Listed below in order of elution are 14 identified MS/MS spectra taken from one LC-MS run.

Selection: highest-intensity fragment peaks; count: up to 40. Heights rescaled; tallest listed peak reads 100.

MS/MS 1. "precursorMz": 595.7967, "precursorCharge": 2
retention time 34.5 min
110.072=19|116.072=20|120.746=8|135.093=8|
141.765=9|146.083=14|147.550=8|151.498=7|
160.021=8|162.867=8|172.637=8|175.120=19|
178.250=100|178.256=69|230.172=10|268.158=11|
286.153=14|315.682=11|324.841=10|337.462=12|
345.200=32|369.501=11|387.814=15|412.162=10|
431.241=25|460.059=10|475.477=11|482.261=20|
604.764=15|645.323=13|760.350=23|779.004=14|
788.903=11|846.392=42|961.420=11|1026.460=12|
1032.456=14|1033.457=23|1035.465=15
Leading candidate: (+229.16)-DHYDQQR
Reliability: strong, 90%
Also possible: none found
Calculated mass: 1189.5679 Da; Backbone bonds with an ion: 5 of 6; Species: Desulfitobacterium hafniense; Stretches of unproven order: none
Peak annotations:
  110.072 imm(H)
  175.120 y1
  230.172 whole tag
  286.153 y2-NH3
  345.200 b1
  431.241 y3
  482.261 b2
  645.323 b3
  760.350 b4
  846.392 y6

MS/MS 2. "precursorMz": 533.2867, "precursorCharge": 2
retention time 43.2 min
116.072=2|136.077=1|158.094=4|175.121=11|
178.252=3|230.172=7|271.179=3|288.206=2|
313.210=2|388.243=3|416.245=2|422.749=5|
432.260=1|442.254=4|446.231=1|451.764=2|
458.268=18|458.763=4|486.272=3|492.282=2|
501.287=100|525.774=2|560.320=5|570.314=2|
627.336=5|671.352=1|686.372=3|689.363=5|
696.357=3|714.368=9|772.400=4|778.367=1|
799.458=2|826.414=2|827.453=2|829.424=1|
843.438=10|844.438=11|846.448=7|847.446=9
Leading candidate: (+229.16)-M(+15.99)EQGSLR
Reliability: strong, 90%
Also possible: none found
Calculated mass: 1064.5487 Da; Backbone bonds with an ion: 5 of 6; Species: Desulfitobacterium hafniense; Stretches of unproven order: G4-S5
Peak annotations:
  158.094 y1-NH3
  175.121 y1
  230.172 whole tag
  271.179 y2-NH3
  288.206 y2
  432.260 y4
  442.254 b2-CH4SO
  501.287 prec-CH4SO 2+
  560.320 y5
  570.314 b3-CH4SO
  627.336 b4-CH4SO
  671.352 y6-H2O
  689.363 y6
  714.368 b5-CH4SO
  778.367 b5
  827.453 b6-CH4SO

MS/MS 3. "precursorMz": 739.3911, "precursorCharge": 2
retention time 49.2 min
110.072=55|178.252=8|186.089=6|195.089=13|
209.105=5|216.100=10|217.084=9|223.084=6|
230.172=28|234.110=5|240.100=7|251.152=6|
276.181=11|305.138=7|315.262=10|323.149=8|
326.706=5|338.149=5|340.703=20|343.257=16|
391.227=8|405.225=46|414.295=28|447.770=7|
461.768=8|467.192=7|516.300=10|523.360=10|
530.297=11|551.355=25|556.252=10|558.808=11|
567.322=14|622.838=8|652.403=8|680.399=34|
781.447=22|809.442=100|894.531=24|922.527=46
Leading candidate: (+229.16)-IAHEEIHGQQS
Reliability: very strong, 99%
Also possible: none found
Calculated mass: 1476.7524 Da; Backbone bonds with an ion: 9 of 10; Species: Desulfitobacterium hafniense; Stretches of unproven order: Q10-S11
Peak annotations:
  110.072 imm(H)
  186.089 int GQ
  195.089 int HG
  209.105 int AH
  216.100 y2-H2O
  217.084 y2-NH3
  230.172 whole tag
  234.110 y2
  251.152 int IH
  315.262 a1
  323.149 int HGQ
  338.149 int AHE
  343.257 b1
  405.225 b5 2+
  414.295 b2
  461.768 b6 2+
  467.192 int AHEE
  523.360 a3
  530.297 b7 2+
  551.355 b3
  556.252 y5
  558.808 b8 2+
  622.838 b9 2+
  652.403 a4
  680.399 b4
  781.447 a5
  809.442 b5
  894.531 a6
  922.527 b6

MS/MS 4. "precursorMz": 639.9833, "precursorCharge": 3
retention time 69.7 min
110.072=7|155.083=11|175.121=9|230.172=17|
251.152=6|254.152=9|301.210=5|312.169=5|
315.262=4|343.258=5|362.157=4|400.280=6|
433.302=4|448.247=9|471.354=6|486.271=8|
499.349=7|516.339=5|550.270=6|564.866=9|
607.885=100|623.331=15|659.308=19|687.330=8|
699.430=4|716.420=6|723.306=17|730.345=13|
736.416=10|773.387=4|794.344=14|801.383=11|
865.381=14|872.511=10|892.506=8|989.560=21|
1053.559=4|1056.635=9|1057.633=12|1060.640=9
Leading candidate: (+229.16)-AM(+15.99)C(+57.02)DAAPGVIHLM(+15.99)DR
Reliability: very strong, 99%
Also possible: none found
Calculated mass: 1916.9110 Da; Backbone bonds with an ion: 8 of 14; Species: Desulfitobacterium hafniense; Stretches of unproven order: C3-D4, P7-I10, L12-D14
Peak annotations:
  110.072 imm(H)
  175.121 y1
  230.172 whole tag
  254.152 int PGV
  301.210 b1
  448.247 b2
  486.271 y4-CH4SO
  550.270 y4
  623.331 y5-CH4SO
  659.308 b4-CH4SO
  687.330 y5
  723.306 b4
  730.345 b5-CH4SO
  736.416 y6-CH4SO
  794.344 b5
  801.383 b6-CH4SO
  865.381 b6
  892.506 y8-CH4SO
  989.560 y9-CH4SO
  1053.559 y9

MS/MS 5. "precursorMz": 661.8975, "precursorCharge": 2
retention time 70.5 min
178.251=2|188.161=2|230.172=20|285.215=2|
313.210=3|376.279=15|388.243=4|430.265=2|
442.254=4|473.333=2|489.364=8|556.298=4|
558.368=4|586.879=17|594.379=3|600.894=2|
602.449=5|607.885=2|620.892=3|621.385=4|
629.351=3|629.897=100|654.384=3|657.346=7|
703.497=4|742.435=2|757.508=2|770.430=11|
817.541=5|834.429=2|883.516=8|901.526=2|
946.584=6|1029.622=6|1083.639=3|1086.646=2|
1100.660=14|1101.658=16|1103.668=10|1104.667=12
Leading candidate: (+229.16)-M(+15.99)ENTLIK(+229.16)
Reliability: strong, 90%
Also possible: none found
Calculated mass: 1321.7681 Da; Backbone bonds with an ion: 6 of 6; Species: Desulfitobacterium hafniense; Stretches of unproven order: none
Peak annotations:
  230.172 whole tag
  376.279 y1
  442.254 b2-CH4SO
  489.364 y2
  556.298 b3-CH4SO
  602.449 y3
  629.897 prec-CH4SO 2+
  657.346 b4-CH4SO
  703.497 y4
  770.430 b5-CH4SO
  817.541 y5
  834.429 b5
  883.516 b6-CH4SO
  946.584 y6

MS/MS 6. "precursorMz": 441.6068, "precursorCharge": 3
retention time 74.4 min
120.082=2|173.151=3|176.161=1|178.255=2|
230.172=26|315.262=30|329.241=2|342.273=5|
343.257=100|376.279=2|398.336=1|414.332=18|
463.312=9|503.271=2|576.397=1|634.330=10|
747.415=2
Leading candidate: (+229.16)-TSTDLISK(+229.16)
Reliability: strong, 90%
Also possible: none found
Calculated mass: 1321.7859 Da; Backbone bonds with an ion: 4 of 7; Species: Desulfitobacterium hafniense; Stretches of unproven order: T1-D4
Peak annotations:
  230.172 whole tag
  376.279 y1
  463.312 y2
  576.397 y3
  634.330 b4
  747.415 b5

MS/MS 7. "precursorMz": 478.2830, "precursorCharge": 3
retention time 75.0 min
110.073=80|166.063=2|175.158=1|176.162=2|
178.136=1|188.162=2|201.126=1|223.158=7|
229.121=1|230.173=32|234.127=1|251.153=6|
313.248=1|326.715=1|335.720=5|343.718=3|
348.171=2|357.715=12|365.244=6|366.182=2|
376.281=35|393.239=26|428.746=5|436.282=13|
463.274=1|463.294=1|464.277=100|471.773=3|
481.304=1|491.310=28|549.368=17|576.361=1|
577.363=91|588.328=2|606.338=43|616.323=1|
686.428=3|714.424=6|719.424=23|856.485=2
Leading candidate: (+229.16)-YAIHLDDK(+229.16)
Reliability: very strong, 99%
Also possible: none found
Calculated mass: 1431.8128 Da; Backbone bonds with an ion: 7 of 7; Species: Desulfitobacterium hafniense; Stretches of unproven order: none
Peak annotations:
  110.073 imm(H)
  201.126 int LD-CO
  223.158 int IH-CO
  229.121 int LD
  230.173 whole tag
  251.153 int IH
  357.715 b4 2+
  365.244 a1
  366.182 int HLD
  376.281 y1
  393.239 b1
  428.746 y5 2+
  436.282 a2
  464.277 b2
  471.773 b6 2+
  491.310 y2
  549.368 a3
  577.363 b3
  588.328 y3-H2O
  606.338 y3
  686.428 a4
  714.424 b4
  719.424 y4
  856.485 y5

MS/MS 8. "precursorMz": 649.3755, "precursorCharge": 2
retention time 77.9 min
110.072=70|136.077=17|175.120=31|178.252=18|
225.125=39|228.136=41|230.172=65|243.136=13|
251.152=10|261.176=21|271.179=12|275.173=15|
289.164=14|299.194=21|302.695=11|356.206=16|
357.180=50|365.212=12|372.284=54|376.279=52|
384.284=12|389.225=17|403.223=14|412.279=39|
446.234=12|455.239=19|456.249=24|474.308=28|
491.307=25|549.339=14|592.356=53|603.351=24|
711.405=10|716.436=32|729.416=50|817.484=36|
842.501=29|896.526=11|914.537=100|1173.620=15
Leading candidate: (+42.01)-SINVLHTDK(+229.16)
Reliability: very strong, 99%
Also possible: none found
Calculated mass: 1296.7241 Da; Backbone bonds with an ion: 7 of 8; Species: Desulfitobacterium hafniense; Stretches of unproven order: S1-I2
Peak annotations:
  110.072 imm(H)
  225.125 b2-H2O
  230.172 whole tag
  243.136 b2
  356.206 y4-H2O 2+
  357.180 b3
  365.212 y4 2+
  376.279 y1
  456.249 b4
  491.307 y2
  592.356 y3
  711.405 y4-H2O
  729.416 y4
  842.501 y5

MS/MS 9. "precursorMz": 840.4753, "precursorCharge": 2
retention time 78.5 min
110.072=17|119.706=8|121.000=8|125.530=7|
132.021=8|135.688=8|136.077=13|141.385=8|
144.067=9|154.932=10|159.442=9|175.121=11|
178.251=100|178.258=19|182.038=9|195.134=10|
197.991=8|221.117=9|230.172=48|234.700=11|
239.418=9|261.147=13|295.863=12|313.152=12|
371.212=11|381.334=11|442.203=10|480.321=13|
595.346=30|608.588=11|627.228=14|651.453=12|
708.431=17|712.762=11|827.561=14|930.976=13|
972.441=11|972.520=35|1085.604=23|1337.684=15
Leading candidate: (+229.16)-LHDIPNTVESAVR
Reliability: strong, 90%
Also possible: none found
Calculated mass: 1678.9205 Da; Backbone bonds with an ion: 5 of 12; Species: Desulfitobacterium hafniense; Stretches of unproven order: P5-V12
Peak annotations:
  110.072 imm(H)
  175.121 y1
  230.172 whole tag
  313.152 int PNT
  480.321 b2
  595.346 b3
  708.431 b4
  972.520 y9
  1085.604 y10
  1337.684 y12

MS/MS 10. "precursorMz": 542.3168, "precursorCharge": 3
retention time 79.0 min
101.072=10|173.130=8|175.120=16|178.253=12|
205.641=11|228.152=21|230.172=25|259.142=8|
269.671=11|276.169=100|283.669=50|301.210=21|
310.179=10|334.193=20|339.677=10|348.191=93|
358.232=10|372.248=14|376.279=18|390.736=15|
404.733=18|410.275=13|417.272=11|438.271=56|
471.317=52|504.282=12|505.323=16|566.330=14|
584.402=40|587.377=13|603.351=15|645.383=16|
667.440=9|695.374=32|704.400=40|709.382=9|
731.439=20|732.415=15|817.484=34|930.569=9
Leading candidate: (+229.16)-AHQEILTVIDTR
Reliability: very strong, 99%
Also possible: none found
Calculated mass: 1623.9147 Da; Backbone bonds with an ion: 10 of 11; Species: Desulfitobacterium hafniense; Stretches of unproven order: I9-D10
Peak annotations:
  101.072 imm(Q)
  175.120 y1
  230.172 whole tag
  259.142 y2-NH3
  276.169 y2
  283.669 b3 2+
  301.210 b1
  339.677 b4-NH3 2+
  348.191 b4 2+
  404.733 b5 2+
  410.275 a2
  438.271 b2
  504.282 y4
  566.330 b3
  603.351 y5
  695.374 b4
  704.400 y6
  817.484 y7
  930.569 y8

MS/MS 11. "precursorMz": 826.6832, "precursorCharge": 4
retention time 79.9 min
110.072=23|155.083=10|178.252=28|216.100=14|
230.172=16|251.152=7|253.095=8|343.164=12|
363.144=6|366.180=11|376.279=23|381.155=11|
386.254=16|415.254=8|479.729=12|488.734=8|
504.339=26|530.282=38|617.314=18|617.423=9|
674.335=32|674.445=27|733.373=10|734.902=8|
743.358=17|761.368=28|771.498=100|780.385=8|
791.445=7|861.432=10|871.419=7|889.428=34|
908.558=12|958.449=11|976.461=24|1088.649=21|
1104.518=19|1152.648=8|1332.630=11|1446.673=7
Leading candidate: (+229.16)-NADSGSQSQLDNLVLHDQPM(+15.99)HPGIQK(+229.16)
Reliability: very strong, 99%
Also possible: none found
Calculated mass: 3302.6719 Da; Backbone bonds with an ion: 17 of 25; Species: Desulfitobacterium hafniense; Stretches of unproven order: N1-A2, L10-D11, L13-Q18, P19-M20
Peak annotations:
  110.072 imm(H)
  155.083 int PG
  216.100 int SQ
  230.172 whole tag
  251.152 int LH
  253.095 int HD
  343.164 int LDN
  366.180 int LHD
  376.279 y1
  381.155 int HDQ
  386.254 y5 2+
  415.254 b2
  504.339 y2
  530.282 b3
  617.314 b4
  617.423 y3
  674.335 b5
  674.445 y4
  733.373 a6
  743.358 b6-H2O
  761.368 b6
  771.498 y5
  861.432 a7
  871.419 b7-H2O
  889.428 b7
  908.558 y6
  958.449 b8-H2O
  976.461 b8
  1088.649 y8-CH4SO
  1104.518 b9
  1152.648 y8
  1332.630 b11
  1446.673 b12

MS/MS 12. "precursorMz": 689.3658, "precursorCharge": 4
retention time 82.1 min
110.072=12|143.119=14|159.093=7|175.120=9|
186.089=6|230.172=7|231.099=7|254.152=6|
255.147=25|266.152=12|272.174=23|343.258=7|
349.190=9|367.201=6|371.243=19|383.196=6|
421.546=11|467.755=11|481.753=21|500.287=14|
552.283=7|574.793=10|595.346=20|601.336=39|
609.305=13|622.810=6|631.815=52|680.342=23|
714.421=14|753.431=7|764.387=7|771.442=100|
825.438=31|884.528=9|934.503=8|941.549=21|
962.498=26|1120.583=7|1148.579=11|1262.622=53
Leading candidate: (+229.16)-IHDTEHWNPPATGQGIGLTEVPR
Reliability: very strong, 99%
Also possible: none found
Calculated mass: 2753.4088 Da; Backbone bonds with an ion: 17 of 22; Species: Desulfitobacterium hafniense; Stretches of unproven order: H2-D3, T4-E5, P10-A11, T12-Q14
Peak annotations:
  110.072 imm(H)
  159.093 imm(W)
  175.120 y1
  186.089 int GQ
  230.172 whole tag
  231.099 int TE
  255.147 y2-NH3
  266.152 int PPA
  272.174 y2
  343.258 b1
  367.201 int PPAT
  371.243 y3
  421.546 b8 3+
  481.753 b6 2+
  500.287 y4
  552.283 int PPATGQ
  574.793 b7 2+
  595.346 b3
  601.336 y5
  622.810 b8-H2O 2+
  631.815 b8 2+
  680.342 b9 2+
  714.421 y6
  753.431 y7-H2O
  764.387 b11 2+
  771.442 y7
  825.438 b5
  884.528 y8
  934.503 a6
  941.549 y9
  962.498 b6
  1120.583 a7
  1148.579 b7
  1262.622 b8

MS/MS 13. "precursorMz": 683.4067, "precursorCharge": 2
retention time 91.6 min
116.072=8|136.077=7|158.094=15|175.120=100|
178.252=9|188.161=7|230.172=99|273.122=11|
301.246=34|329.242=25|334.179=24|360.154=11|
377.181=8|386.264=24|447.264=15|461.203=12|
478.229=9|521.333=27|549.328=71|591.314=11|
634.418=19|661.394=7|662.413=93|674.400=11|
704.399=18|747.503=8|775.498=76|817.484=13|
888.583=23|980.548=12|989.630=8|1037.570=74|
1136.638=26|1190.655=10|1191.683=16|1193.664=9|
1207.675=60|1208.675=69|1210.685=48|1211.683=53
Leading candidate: (+229.16)-VGYIIITSDR
Reliability: very strong, 99%
Also possible: none found
Calculated mass: 1364.7867 Da; Backbone bonds with an ion: 8 of 9; Species: Desulfitobacterium hafniense; Stretches of unproven order: S8-D9
Peak annotations:
  136.077 imm(Y)
  158.094 y1-NH3
  175.120 y1
  230.172 whole tag
  273.122 y2-NH3
  301.246 a1
  329.242 b1
  334.179 int GYI
  360.154 y3-NH3
  377.181 y3
  386.264 b2
  447.264 int GYII
  461.203 y4-NH3
  478.229 y4
  521.333 a3
  549.328 b3
  591.314 y5
  634.418 a4
  662.413 b4
  674.400 prec-H2O 2+
  704.399 y6
  747.503 a5
  775.498 b5
  817.484 y7
  888.583 b6
  980.548 y8
  989.630 b7
  1037.570 y9
  1191.683 b9

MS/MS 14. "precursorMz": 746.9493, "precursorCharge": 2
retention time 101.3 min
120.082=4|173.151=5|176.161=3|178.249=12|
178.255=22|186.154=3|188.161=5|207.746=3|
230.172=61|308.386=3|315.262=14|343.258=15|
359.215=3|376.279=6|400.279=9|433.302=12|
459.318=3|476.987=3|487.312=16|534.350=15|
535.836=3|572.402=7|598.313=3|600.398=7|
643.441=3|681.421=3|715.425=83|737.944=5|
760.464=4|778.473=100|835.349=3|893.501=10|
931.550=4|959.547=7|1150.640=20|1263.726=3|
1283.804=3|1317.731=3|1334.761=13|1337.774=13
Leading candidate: (+229.16)-IGSLDPFTGK(+229.16)
Reliability: very strong, 99%
Also possible: none found
Calculated mass: 1491.8703 Da; Backbone bonds with an ion: 9 of 9; Species: Desulfitobacterium hafniense; Stretches of unproven order: none
Peak annotations:
  120.082 imm(F)
  230.172 whole tag
  315.262 a1
  343.258 b1
  376.279 y1
  400.279 b2
  433.302 y2
  459.318 a3
  487.312 b3
  534.350 y3
  572.402 a4
  600.398 b4
  681.421 y4
  715.425 b5
  737.944 prec-H2O 2+
  760.464 y5-H2O
  778.473 y5
  893.501 y6
  931.550 a7
  959.547 b7
  1150.640 y9

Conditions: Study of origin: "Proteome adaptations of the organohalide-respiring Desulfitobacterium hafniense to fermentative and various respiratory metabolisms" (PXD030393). organism=Desulfitobacterium hafniense DCB-2. Recorded for this sample: strain: DCB-2; material: cells; extract: OFF-Gel peptide fraction; fraction: 04. Protein digestion was performed with trypsin. Acquisition: HCD on Orbitrap Fusion Lumos.